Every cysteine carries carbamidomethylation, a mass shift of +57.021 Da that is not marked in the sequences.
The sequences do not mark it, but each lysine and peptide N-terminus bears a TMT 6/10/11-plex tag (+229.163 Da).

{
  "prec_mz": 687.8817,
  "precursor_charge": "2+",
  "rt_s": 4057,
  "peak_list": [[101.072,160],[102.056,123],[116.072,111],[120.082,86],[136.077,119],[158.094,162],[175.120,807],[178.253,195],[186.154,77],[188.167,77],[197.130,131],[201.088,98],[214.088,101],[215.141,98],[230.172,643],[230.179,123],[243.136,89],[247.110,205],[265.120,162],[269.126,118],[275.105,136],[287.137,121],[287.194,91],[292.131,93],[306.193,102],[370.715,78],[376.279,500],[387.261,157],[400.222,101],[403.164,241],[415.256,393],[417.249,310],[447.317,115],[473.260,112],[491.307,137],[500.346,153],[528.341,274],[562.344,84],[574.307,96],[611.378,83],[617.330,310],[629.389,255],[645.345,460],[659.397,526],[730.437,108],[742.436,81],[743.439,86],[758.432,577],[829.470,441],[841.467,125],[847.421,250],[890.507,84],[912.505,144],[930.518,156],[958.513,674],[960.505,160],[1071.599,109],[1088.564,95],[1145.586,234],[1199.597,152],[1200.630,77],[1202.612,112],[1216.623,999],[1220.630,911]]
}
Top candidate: GQITEAELER
Match confidence: 99%
Modified residues: only the fixed ones; Monoisotopic mass: 1373.7353 Da; Precursor mass error: +9.8 ppm; Backbone bonds with an ion: 9 of 9; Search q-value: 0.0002; Observed mass: 1373.749 Da; Order not shown by the fragments: none
What each peak is:
immonium Q 101.072
immonium E 102.056
y1-NH3 158.094
y1 175.120
tag ion 230.172
y2-NH3 287.137
b1 287.194
a2 387.261
y3-NH3 400.222
b2 415.256
y3 417.249
a3 500.346
b3 528.341
b4-H2O 611.378
y5 617.330
b4 629.389
a5 730.437
b5 758.432
b6 829.470
y7 847.421
a7 930.518
b7 958.513
y8 960.505
b8 1071.599
y9 1088.564
b9 1200.630

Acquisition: The sample was taken from Desulfitobacterium hafniense DCB-2. Experimental condition: strain: DCB-2; material: cells; extract: OFF-Gel peptide fraction; fraction: 01. Proteolysis was carried out with trypsin. MS2 spectra: HCD, acquired on Orbitrap Fusion Lumos.